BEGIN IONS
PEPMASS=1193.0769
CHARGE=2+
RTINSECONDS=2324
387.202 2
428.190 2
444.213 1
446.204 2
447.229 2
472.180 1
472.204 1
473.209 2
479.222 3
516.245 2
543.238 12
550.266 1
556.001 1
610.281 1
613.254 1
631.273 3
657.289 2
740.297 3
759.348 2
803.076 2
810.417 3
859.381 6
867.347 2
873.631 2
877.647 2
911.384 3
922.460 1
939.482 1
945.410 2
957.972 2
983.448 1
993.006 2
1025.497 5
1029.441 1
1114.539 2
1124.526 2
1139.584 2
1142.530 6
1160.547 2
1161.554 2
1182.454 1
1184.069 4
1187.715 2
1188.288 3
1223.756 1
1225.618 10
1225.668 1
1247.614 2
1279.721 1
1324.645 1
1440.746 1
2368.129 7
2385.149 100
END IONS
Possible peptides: {"N[Deamidated]GVEAASQTSTLSLSQSLYTNGR": 0.85}
Monoisotopic mass: 2384.1456 Da; Precursor mass error: -2.6 ppm; Intensity explained: 69%; Bonds covered: 8 of 22; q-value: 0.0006; Organism: Caulobacter vibrioides; Observed mass: 2384.139 Da; Order not shown by the fragments: N1-E4, S7-T9, S10-L12, S13-L14, S15-Q16, S17-Y19, T20-R23
Ions assigned: 2385.15 is precursor; 543.24 is b6; 1225.62 is y11; 859.38 is b9; 1142.53 is b12-H2O; 1025.50 is y9; 1184.07 is precursor-H2O^2+; 810.42 is y7; 993.01 is y19^2+; 447.23 is y4; 1161.55 is b12 M+1; 1160.55 is b12; 472.20 is b5; 1029.44 is b11-H2O; 613.25 is b7-NH3

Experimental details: Biological source: Caulobacter vibrioides NA1000. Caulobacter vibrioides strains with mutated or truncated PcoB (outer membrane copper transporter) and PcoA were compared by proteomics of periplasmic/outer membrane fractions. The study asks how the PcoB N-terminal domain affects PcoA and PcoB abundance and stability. The sample: strain: NA1000; medium: PYE. Proteolysis was carried out with trypsin. These spectra were measured on timsTOF Pro.